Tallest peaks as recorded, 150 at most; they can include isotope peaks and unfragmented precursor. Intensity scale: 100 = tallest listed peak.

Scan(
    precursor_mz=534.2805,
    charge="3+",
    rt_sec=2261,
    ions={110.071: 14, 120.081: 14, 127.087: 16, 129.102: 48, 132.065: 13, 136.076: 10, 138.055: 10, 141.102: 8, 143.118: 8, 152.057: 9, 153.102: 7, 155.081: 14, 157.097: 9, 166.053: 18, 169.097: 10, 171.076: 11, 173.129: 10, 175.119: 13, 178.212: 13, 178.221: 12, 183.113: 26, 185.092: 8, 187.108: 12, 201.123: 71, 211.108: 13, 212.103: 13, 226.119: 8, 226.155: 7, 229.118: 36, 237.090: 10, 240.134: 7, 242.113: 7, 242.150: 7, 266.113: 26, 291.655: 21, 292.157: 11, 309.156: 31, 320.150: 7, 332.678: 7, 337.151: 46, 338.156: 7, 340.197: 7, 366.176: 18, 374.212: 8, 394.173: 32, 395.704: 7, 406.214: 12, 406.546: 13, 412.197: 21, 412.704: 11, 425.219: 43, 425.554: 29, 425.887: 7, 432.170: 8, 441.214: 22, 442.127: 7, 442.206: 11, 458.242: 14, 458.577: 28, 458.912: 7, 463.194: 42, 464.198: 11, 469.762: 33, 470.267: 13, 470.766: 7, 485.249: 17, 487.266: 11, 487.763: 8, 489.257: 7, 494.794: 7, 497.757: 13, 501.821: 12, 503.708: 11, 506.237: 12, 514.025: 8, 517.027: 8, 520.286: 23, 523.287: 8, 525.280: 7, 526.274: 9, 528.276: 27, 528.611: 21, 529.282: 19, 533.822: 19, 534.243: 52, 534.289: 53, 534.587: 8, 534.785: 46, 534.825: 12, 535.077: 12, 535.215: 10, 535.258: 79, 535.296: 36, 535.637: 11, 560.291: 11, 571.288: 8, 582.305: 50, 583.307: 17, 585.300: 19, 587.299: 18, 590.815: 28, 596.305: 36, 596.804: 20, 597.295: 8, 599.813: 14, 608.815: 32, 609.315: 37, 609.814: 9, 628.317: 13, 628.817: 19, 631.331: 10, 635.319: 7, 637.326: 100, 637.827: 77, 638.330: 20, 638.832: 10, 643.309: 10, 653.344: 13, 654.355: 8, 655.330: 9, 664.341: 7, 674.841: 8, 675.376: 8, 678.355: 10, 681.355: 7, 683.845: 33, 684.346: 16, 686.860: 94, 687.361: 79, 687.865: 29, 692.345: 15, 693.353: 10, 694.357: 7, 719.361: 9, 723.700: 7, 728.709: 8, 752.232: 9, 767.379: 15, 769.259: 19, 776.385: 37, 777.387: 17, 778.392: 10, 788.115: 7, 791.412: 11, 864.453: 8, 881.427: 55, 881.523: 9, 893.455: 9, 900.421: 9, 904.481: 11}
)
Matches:
- EVVGPNTKGHPFYR (very high, 99%)
Molecular formula: C73H109N21O20; Error: +2.4 ppm; Protein: 3 beta-hydroxysteroid dehydrogenase type 7 (HSD3B7, Q9H2F3); Location: 131-144
Explained peaks: 175.119 y1 +R; 485.249 y3 +FY; 582.305 y4 +P; 291.655 y4++; 719.361 y5 +H; 776.385 y6 +G; 904.481 y7 +K; 560.291 y9++ +NT; 608.815 y10++ +P; 637.326 y11++ +G; 425.219 y11+++; 686.860 y12++ +V; 458.242 y12+++; 229.118 b2 +EV; 596.305 b6; 599.813 y10-H2O++; 628.317 y11-H2O++; 628.817 y11-NH3++; 211.108 b2-H2O; 864.453 b9-H2O; 201.123 a2; 528.276 p-H2O+++; 110.071 imm(H); 120.081 imm(F); 136.076 imm(Y); 292.157 y4++ isotope; 425.554 y11+++ isotope; 425.887 y11+++ 2nd isotope; 528.611 p-H2O+++ isotope; 583.307 y4 isotope; 609.315 y10++ isotope; 609.814 y10++ 2nd isotope; 637.827 y11++ isotope; 638.330 y11++ 2nd isotope; 638.832 y11++ 3rd isotope; 687.361 y12++ isotope; 687.865 y12++ 2nd isotope; 777.387 y6 isotope; 778.392 y6 2nd isotope

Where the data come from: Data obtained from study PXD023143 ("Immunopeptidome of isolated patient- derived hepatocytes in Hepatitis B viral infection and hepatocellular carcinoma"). Derived from Homo sapiens. Conditions of this sample: extract: HLA-I bound peptides (immunoprecipitation). Proteolytic digestion was not part of the sample preparation. Precursors were fragmented using HCD; instrument: Orbitrap Fusion Lumos.